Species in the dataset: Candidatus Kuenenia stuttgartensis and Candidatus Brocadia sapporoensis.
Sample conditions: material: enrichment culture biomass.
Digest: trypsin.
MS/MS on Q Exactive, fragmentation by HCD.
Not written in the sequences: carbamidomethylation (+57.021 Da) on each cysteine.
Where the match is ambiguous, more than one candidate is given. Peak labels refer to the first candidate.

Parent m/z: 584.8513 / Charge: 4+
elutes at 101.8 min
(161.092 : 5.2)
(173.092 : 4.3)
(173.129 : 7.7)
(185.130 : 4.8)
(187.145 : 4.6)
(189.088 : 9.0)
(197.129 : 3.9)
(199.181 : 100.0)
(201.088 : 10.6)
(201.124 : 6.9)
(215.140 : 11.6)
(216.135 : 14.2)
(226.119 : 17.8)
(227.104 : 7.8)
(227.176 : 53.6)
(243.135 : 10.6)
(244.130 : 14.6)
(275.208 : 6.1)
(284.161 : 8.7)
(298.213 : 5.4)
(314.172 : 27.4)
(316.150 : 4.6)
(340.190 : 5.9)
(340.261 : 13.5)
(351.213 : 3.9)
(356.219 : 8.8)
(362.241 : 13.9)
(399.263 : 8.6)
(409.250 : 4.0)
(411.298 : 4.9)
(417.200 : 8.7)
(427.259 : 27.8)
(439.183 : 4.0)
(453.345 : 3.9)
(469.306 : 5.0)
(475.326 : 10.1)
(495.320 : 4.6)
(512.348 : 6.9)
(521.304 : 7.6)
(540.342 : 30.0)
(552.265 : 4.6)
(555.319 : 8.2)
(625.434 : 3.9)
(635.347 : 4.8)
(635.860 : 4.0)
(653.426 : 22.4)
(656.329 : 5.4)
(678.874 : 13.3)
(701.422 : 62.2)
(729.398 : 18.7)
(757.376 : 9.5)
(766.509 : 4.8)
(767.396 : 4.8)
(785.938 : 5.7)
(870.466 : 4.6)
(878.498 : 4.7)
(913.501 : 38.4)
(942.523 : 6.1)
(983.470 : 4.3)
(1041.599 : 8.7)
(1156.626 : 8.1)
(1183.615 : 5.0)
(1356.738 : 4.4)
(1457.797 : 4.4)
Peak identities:
y2: 275.208
y3: 362.241
y4: 475.326
y6: 701.422
y6++: 351.213
y8: 913.501
y9: 1041.599
y9++: 521.304
y10: 1156.626
y12: 1356.738
y12++: 678.874
y13: 1457.797
y13++: 729.398
y14++: 785.938
y17++: 942.523
b2: 227.176
b3: 340.261
b4: 453.345
b6: 653.426
b7: 766.509
a2: 199.181
a6: 625.434
int(TS-CO): 161.092
int(EA-CO): 173.092
int(SL-CO): 173.129
int(AL): 185.130
int(IT-CO): 187.145
int(TS): 189.088
int(IT-H2O): 197.129
int(EA): 201.088
int(SL): 201.124
int(IT): 215.140
int(SK): 216.135
int(PE): 227.104
int(IE): 243.135
int(DK): 244.130
int(ALI): 298.213
int(IEA): 314.172
int(SLD): 316.150
int(PEI): 340.190
int(LIE): 356.219
int(ALIT): 399.263
int(TSLD): 417.200
int(LIEA): 427.259
int(PDPE): 439.183
int(ILIE): 469.306
int(PDPEI): 552.265
int(PEISK): 555.319
Likeliest peptide: IILIEALITSLDKPDPEISKK
Estimated probability: 99%
Could also be: nothing close
PTMs: none | Formula: C107H186N24O33 | Theoretical neutral mass: 2335.3614 Da | Bond coverage: 14 of 20 | Protein's organism: Kuenenia stuttgartiensis | Neutral mass: 2335.376 Da | Order taken from the database: E5-A6, S10-L11, P14-D15, P16-E17